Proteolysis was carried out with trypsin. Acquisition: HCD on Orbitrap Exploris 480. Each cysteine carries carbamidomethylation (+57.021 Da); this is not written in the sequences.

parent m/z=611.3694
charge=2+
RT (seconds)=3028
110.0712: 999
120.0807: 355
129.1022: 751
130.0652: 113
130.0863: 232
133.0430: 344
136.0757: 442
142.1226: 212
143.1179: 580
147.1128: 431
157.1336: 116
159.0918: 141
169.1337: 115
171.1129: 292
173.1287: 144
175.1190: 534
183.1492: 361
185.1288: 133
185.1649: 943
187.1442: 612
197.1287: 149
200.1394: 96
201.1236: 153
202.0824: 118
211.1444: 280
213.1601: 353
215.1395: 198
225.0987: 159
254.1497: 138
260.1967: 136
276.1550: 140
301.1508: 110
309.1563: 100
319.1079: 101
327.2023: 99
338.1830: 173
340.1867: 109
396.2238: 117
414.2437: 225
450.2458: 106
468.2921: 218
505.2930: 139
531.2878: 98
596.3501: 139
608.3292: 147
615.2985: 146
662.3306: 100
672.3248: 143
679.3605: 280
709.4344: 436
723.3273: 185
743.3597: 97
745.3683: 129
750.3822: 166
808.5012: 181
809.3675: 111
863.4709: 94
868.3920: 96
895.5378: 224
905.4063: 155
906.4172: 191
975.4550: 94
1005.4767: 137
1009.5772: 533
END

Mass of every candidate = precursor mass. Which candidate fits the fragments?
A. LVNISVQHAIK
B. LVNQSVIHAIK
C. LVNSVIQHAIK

C, sequence LVNSVIQHAIK.

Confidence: near certain, 99%
Marked peaks: [(110.0712, "H immonium"), (185.1649, "a2"), (129.1022, "y1-H2O"), (1009.5772, "y9"), (709.4344, "y6"), (147.1128, "y1"), (213.1601, "b2"), (130.0863, "y1-NH3"), (895.5378, "y8"), (468.2921, "y4"), (808.5012, "y7"), (596.3501, "y5"), (505.2930, "y9^2"), (260.1967, "y2"), (396.2238, "b4-H2O"), (301.1508, "internal-VNS"), (450.2458, "internal-IQHA"), (327.2023, "b3")]